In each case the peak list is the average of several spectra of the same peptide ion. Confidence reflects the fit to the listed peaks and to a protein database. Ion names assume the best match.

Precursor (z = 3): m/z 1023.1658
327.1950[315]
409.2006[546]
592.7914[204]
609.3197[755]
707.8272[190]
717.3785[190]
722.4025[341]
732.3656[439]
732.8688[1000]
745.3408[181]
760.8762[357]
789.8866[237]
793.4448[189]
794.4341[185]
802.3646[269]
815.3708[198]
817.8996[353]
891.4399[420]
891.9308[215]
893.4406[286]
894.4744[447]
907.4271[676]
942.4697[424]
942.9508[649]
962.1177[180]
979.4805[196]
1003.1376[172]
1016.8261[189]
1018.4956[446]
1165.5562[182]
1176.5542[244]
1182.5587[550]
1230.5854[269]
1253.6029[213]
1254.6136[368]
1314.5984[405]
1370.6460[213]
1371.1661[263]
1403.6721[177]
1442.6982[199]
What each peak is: 409.2006 (y3); 609.3197 (y5); 722.4025 (y6); 793.4448 (y7); 894.4744 (y8); 1254.6136 (y11); 732.8688 (y13^2+); 789.8866 (y15^2+); 891.9308 (y17^2+); 942.4697 (y18^2+); 1314.5984 (y25^2+); 1371.1661 (y26^2+); 327.1950 (b4); 717.3785 (b7); 592.7914 (b12^2+); 745.3408 (b15^2+); 802.3646 (b17^2+); 907.4271 (b19^2+); 942.9508 (b20^2+); 1403.6721 (b28^2+); 1165.5562 (y10-H2O); 707.8272 (b14-H2O^2+)
Candidates:
  IAAAINYGDHGTTFGGGPLAC[+57.0215]Q[+0.9840]TAITVFDK	0.98
Mods: carbamidomethylation on C21 and deamidation on Q22; Monoisotopic mass: 3066.4757 Da; Explained intensity: 62%; Bonds covered: 15 of 29; Order not shown by the fragments: I1-A4, N6-Y7, G8-T12, F14-G15, P18-L19, C21-Q22, T26-V27, D29-K30

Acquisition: Material from Zea mays was analysed. How were the ions fragmented? By CID.